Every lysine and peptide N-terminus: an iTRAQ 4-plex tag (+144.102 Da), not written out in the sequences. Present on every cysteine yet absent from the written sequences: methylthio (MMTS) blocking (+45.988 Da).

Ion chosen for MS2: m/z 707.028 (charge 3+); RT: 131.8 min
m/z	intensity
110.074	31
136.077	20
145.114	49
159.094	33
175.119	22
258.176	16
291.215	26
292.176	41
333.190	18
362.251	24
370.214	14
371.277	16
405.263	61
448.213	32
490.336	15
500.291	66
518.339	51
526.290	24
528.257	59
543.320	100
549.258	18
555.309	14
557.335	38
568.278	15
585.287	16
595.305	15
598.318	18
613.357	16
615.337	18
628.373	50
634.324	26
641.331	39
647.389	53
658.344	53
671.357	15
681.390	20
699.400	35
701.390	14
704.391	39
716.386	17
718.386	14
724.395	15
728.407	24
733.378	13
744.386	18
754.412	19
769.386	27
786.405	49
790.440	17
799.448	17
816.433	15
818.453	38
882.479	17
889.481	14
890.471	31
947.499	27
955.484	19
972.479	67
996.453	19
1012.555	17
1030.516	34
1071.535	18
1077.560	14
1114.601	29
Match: FLIEGNETVWQDGPLTR
Probability: 0.99
Calculated mass: 2118.0868 Da | Intensity explained: 41% | Bond coverage: 12 of 16 | Taxon: Acidithiobacillus ferrooxidans | Precursor neutral mass: 2118.062 Da | Residues the ladder does not order: G5-N6, G13-T16
Labelled peaks:
543.320 → y5
972.479 → y8
405.263 → b2
647.389 → b4
658.344 → y6
518.339 → b3
786.405 → y7
292.176 → b1
641.331 → y6-NH3
818.453 → b6
1030.516 → b8-H2O
159.094 → immonium W
769.386 → y7-NH3
947.499 → b7
526.290 → y5-NH3
175.119 → y1
1071.535 → y9

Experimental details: This sample is of Acidithiobacillus ferrooxidans ATCC 53993 origin. Recorded for this sample: strain: ATCC 53993; material: cells; itraq mix: control (114), adapted to 100 mM CdSO4 (115), 60 min shock in 75 mM CdSO4 (116). The protein sample was treated with trypsin for digestion. MS used: TripleTOF 5600.